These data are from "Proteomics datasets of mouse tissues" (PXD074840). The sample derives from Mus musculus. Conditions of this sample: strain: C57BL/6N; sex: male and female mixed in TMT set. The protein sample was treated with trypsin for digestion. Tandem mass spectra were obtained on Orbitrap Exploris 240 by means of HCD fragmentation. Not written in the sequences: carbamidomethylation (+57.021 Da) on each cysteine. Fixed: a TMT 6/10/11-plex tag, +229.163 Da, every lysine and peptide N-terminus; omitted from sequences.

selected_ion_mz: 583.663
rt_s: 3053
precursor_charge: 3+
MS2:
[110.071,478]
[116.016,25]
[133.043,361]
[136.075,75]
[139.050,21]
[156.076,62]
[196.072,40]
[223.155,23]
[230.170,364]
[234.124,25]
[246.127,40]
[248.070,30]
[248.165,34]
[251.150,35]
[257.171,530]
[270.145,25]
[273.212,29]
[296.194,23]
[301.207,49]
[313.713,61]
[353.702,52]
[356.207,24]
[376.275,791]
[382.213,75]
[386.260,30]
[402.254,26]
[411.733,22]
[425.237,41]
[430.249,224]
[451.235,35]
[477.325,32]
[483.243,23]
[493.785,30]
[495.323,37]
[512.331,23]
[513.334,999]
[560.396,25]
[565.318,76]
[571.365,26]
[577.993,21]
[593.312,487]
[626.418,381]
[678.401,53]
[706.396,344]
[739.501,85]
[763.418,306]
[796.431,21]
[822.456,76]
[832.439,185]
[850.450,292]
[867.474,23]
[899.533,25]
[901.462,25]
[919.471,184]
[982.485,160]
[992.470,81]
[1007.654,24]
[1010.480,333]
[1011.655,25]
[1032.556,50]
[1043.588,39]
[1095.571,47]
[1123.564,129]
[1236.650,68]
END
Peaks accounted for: 376.275 = y1 +K; 513.334 = y2 +H; 257.171 = y2²⁺; 626.418 = y3 +L; 313.713 = y3²⁺; 739.501 = y4 +L; 899.533 = y5 +C; 493.785 = y6²⁺ +S; 1043.588 = y7 +G; 301.207 = b1 +A; 430.249 = b2 +E; 593.312 = b3 +Y; 706.396 = b4 +L; 763.418 = b5 +G; 850.450 = b6 +S; 1010.480 = b7 +C; 1123.564 = b8 +L; 1236.650 = b9 +L; 495.323 = y2-H2O; 832.439 = b6-H2O; 992.470 = b7-H2O; 273.212 = a1; 402.254 = a2; 565.318 = a3; 678.401 = a4; 822.456 = a6; 982.485 = a7; 1095.571 = a8; 577.993 = parent-NH3³⁺; 223.155 = internal LH-CO; 248.070 = internal SC; 251.150 = internal LH; 110.071 = Imm-H; 133.043 = Imm-C(cam); 136.075 = Imm-Y; 230.170 = cleaved tag
Best candidate: AEYLGSCLLHK, probability 99%
Modified residues: only the fixed ones; Elemental formula: C73[13C]8H131N17[15N]2O21S; Calculated monoisotopic mass: 1747.9697 Da; Cleavages seen: 10 of 10; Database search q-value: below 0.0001; Protein's organism: Mus musculus